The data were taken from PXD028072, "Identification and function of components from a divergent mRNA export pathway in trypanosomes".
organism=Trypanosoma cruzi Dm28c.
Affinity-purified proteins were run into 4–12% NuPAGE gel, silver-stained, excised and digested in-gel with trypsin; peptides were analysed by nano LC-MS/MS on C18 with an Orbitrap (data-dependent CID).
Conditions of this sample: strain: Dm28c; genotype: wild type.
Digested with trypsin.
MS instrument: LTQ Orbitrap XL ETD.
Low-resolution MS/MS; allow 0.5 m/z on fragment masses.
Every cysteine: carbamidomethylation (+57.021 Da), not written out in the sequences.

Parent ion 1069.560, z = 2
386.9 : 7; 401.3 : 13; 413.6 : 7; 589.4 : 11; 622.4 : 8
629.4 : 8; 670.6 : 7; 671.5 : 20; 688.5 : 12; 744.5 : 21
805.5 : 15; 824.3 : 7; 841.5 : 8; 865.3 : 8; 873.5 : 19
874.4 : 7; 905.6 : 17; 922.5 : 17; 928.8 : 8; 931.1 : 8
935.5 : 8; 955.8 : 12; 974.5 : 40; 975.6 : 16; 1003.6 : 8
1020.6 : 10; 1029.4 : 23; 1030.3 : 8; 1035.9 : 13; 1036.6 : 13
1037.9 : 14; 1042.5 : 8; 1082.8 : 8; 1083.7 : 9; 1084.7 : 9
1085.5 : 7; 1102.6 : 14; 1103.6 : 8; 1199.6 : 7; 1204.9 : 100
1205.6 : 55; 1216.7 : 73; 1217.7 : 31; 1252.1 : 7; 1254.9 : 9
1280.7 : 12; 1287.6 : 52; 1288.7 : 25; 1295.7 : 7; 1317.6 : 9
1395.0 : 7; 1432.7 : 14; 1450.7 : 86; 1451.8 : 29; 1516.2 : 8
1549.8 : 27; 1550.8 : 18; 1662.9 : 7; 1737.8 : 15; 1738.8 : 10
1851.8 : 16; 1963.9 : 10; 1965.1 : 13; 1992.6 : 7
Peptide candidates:
* TNIFLVYANQTEDDILLR (99%)
Elemental formula: C96H152N24O31
Theoretical neutral mass: 2137.1055 Da
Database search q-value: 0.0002
Organism: Trypanosoma cruzi
Observed mass: 2137.105 Da
Identified fragments:
ion	m/z
y3	401.3
b5	589.4
y5	629.4
b6-H2O	670.6
b6-NH3	671.5
b6	688.5
y6	744.5
y7	873.5
y7 13C	874.4
b8-NH3	905.6
b8	922.5
y8	974.5
y8 13C	975.6
b9	1036.6
y9	1102.6
y9 13C	1103.6
y10-NH3	1199.6
y10	1216.7
y10 13C	1217.7
y11	1287.6
y11 13C	1288.7
y12-H2O	1432.7
y12	1450.7
y12 13C	1451.8
y13	1549.8
y13 13C	1550.8
y14	1662.9
b15	1737.8
b15 13C	1738.8